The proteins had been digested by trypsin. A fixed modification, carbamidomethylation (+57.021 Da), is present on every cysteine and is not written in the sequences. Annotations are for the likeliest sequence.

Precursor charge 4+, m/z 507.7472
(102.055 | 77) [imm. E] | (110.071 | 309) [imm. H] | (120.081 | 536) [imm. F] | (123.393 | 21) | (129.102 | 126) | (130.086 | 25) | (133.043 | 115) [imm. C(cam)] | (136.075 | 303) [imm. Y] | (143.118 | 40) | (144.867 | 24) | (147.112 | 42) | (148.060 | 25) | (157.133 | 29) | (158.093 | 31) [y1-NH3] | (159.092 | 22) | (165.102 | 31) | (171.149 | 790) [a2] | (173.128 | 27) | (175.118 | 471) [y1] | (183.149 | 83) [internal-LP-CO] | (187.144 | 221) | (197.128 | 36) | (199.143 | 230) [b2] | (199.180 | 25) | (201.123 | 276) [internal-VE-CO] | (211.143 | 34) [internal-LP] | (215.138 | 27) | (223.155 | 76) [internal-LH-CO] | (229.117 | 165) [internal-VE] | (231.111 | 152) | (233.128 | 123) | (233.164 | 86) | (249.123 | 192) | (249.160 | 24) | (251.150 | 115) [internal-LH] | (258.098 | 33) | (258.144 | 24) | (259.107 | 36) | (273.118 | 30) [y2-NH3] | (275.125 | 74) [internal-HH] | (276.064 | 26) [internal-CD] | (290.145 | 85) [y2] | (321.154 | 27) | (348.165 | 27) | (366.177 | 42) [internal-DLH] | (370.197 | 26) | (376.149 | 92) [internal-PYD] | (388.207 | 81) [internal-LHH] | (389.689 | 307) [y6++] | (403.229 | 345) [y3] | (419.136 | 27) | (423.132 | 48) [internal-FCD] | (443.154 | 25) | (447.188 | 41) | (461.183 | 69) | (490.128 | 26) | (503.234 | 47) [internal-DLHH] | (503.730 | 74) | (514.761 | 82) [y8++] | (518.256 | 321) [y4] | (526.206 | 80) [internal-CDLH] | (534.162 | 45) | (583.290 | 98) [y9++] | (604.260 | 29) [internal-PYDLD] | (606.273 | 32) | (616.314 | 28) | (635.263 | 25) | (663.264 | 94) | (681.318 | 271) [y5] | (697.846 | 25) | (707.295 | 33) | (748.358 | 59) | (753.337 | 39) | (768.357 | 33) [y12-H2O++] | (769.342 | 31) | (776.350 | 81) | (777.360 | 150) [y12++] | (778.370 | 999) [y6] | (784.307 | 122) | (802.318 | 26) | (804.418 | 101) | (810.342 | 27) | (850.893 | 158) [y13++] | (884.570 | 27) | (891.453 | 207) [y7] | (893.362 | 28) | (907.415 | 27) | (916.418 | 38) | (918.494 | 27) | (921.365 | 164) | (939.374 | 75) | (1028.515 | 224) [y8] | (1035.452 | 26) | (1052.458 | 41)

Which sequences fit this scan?
VVEFCDLHHLPYDLDR
Confidence in the match: 99%

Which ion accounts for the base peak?
You are looking at y6 at m/z 778.370, which corresponds to the last 6 residues (PYDLDR), charge 1+.

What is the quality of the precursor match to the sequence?
Calculated m/z 507.7466 implies an error of +1.3 ppm.

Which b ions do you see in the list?
b2.